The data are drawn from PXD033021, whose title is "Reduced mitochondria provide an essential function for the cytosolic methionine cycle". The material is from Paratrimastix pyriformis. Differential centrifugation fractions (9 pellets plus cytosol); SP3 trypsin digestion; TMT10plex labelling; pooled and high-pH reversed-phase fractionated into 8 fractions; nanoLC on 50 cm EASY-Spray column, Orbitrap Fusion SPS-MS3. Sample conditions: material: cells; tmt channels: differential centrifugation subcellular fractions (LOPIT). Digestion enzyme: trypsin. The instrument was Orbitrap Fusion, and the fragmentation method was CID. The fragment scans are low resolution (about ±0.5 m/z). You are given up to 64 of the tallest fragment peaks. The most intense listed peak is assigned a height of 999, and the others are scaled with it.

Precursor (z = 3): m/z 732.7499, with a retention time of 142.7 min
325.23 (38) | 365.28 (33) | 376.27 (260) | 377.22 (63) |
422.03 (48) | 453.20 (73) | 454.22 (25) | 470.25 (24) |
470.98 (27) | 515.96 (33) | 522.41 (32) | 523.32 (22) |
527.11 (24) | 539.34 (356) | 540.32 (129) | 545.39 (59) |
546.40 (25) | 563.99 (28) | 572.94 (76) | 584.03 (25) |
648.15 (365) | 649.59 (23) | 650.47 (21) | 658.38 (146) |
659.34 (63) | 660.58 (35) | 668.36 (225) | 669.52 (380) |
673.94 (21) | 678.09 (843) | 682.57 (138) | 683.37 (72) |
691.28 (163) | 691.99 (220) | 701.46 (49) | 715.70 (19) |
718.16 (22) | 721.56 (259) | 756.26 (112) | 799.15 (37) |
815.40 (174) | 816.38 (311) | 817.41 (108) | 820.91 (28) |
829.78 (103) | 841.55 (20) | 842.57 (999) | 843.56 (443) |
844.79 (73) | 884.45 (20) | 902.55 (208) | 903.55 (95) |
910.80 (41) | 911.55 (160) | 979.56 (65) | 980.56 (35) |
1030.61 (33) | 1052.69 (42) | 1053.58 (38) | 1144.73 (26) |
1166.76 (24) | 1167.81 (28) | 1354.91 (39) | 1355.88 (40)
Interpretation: (tmt)-SLDIALPLNQSFEYK(tmt)
Chance of being right: 0.99
Mods: a TMT 6/10/11-plex tag on the N-terminus and a TMT 6/10/11-plex tag on K15 | Chemical formula: C96[13C]8H164N20[15N]2O29 | Monoisotopic mass: 2195.2244 Da | Explained intensity: 67% | Bond coverage: 11 of 14 | Organism: Paratrimastix pyriformis | Precursor neutral mass: 2195.228 Da | Cleavage: one end was not made by the enzyme | Residues whose order the peaks leave open: S1-D3, A5-L6
Identified fragments:
- y1, 376.27
- y1 isotope, 377.22
- b7²⁺, 470.25
- y6²⁺, 515.96
- y2, 539.34
- y2 isotope, 540.32
- b3, 545.39
- b3 isotope, 546.40
- y7²⁺, 572.94
- b9²⁺, 584.03
- b10²⁺, 648.15
- b4, 658.38
- b4 isotope, 659.34
- y3, 668.36
- y9²⁺, 678.09
- b11-H2O²⁺, 682.57
- b11²⁺, 691.28
- a5, 701.46
- y4, 815.40
- b13²⁺, 829.78
- b6, 842.57
- b6 isotope, 843.56
- y5-H2O, 884.45
- y5, 902.55
- y5 isotope, 903.55
- y6, 1030.61
- b8, 1052.69
- y7, 1144.73
- b9, 1166.76